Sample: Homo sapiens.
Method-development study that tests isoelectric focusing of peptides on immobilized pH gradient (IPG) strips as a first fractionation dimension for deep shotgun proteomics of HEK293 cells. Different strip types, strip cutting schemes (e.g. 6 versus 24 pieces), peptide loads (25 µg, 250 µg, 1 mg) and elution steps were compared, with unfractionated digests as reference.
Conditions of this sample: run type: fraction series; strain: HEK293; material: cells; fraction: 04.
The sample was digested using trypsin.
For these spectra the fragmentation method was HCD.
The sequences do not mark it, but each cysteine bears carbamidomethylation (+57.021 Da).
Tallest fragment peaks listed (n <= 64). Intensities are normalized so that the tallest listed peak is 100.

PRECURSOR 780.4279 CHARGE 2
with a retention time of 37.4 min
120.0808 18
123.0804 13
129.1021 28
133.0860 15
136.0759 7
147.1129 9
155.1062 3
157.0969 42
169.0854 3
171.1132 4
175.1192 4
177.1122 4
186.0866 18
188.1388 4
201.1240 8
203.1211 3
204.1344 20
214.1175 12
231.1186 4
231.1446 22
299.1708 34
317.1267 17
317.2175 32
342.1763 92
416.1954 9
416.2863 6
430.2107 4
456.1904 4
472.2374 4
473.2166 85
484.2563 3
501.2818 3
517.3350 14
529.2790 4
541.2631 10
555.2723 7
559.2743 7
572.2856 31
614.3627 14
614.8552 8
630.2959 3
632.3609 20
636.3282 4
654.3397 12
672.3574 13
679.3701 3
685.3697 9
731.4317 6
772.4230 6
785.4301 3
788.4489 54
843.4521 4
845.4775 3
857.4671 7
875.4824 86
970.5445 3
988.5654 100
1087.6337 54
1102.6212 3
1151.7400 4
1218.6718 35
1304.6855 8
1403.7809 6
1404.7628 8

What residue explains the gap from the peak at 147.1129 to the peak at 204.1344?
A residue mass of 57.0215, that of glycine (G), matches the observed gap of 57.0215.

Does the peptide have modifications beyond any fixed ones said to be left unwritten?
Yep: carbamylation on the N-terminus.

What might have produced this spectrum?
(carb)-LGQMVLSGVDTVLGK
Conf.: 0.99

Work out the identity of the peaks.
y10 at 988.5654, b3 at 342.1763, y9 at 875.4824, b4 at 473.2166, y11 at 1087.6337, y8 at 788.4489, b1 at 157.0969, y12 at 1218.6718, y3 at 317.2175, b5 at 572.2856, a1 at 129.1021, y6 at 632.3609, y2 at 204.1344, GQ internal at 186.0866, GQM internal at 317.1267, y5 at 517.3350, b2 at 214.1175, b6 at 685.3697, y1 at 147.1129, GQMV internal at 416.1954, LS internal at 201.1240, y9-H2O at 857.4671, y7 at 731.4317, y4 at 416.2863, b4-NH3 at 456.1904, LG internal at 171.1132

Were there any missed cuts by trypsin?
There are none.

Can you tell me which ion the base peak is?
What appears at m/z 988.5654 is y10, namely the last 10 residues (LSGVDTVLGK), charge 1+.

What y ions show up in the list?
y1, y2, y3, y4, y5, y6, y7, y8, y9, y10, y11 and y12.

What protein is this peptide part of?
Perilipin-3 (PLIN3, O60664), residues 181 to 195.